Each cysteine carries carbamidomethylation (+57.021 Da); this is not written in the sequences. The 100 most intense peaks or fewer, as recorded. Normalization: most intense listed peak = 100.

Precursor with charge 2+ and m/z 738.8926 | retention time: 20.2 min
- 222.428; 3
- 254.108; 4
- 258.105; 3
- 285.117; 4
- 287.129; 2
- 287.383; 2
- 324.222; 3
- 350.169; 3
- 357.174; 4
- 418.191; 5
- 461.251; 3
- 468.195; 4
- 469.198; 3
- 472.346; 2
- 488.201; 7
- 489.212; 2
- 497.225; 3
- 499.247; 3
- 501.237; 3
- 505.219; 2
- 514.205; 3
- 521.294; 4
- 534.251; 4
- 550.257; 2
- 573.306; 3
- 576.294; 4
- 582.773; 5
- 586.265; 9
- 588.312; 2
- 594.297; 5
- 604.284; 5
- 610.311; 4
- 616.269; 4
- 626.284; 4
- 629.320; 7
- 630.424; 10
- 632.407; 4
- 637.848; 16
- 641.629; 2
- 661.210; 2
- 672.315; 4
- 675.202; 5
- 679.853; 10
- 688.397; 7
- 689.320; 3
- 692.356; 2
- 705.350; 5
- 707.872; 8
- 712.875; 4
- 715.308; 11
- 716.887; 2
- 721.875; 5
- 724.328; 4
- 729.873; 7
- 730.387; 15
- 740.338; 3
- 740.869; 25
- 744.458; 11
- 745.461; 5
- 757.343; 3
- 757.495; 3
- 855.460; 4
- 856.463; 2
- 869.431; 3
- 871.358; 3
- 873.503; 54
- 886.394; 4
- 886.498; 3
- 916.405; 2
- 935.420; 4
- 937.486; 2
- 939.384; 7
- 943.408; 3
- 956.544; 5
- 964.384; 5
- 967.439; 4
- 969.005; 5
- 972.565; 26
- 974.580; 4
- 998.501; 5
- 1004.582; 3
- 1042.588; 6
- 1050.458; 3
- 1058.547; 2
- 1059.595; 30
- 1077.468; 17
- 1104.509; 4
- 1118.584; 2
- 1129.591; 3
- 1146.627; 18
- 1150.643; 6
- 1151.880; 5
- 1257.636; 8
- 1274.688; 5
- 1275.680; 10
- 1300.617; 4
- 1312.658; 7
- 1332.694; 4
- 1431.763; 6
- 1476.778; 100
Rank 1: TTQSSVENSAVLIK
Confidence in the match: 0.99
Matched intensity: 48%
Cleavages seen: 8 of 13
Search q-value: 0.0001
Protein match: Nuclear pore complex protein Nup85 (PDIGIT_LOCUS12805, A0A9W4UR69)
Protein's organism: Periconia digitata
Neutral mass: 1475.771 Da
Peak labels:
472.346	y4
744.458	y7
873.503	y8
972.565	y9
1059.595	y10
1146.627	y11
1274.688	y12
637.848	y12(2+)
418.191	b4
505.219	b5
604.284	b6
1104.509	b11
521.294	y10-H2O(2+)
1129.591	y11-NH3
679.853	y13-NH3(2+)
488.201	b5-NH3
916.405	b9-H2O
1312.658	b13-H2O
576.294	a6
730.387	precursor-NH3(2+)
1476.778	precursor
745.461	y7 13C

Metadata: Sampled organism(s): Periconia digitata. Protease: trypsin. Data acquired on timsTOF Pro.